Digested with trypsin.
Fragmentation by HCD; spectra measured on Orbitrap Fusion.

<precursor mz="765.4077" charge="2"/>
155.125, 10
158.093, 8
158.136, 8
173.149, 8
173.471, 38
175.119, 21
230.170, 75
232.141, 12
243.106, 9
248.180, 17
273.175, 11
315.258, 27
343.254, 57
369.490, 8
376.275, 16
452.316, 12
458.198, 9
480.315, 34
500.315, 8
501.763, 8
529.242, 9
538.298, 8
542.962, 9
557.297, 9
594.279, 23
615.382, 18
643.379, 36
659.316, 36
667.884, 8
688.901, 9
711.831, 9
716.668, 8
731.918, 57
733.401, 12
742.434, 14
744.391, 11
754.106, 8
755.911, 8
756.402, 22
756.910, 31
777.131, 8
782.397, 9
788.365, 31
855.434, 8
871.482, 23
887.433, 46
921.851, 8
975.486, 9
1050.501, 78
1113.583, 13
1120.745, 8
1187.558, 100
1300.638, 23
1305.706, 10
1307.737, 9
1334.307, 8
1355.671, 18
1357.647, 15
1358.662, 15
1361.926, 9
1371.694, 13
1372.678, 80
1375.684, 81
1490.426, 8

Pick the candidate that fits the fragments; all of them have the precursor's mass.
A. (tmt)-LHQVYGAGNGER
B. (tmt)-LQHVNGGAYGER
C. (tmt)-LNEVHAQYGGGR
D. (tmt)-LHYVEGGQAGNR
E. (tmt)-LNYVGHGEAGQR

D

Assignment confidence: 0.99
Peak identities: y1-NH3 (158.093); y1 (175.119); whole tag (230.170); internal GGQ (243.106); a1 (315.258); b1 (343.254); a2 (452.316); b2 (480.315); internal HYVE (529.242); b8^2 (557.297); y11^2 (594.279); a3 (615.382); b3 (643.379); y7 (659.316); b4 (742.434); parent-H2O^2 (756.402); parent-H2O^2 M+1 (756.910); y8 (788.365); b5 (871.482); y9 (887.433); y10 (1050.501); b8 (1113.583); y11 (1187.558); b11 (1355.671)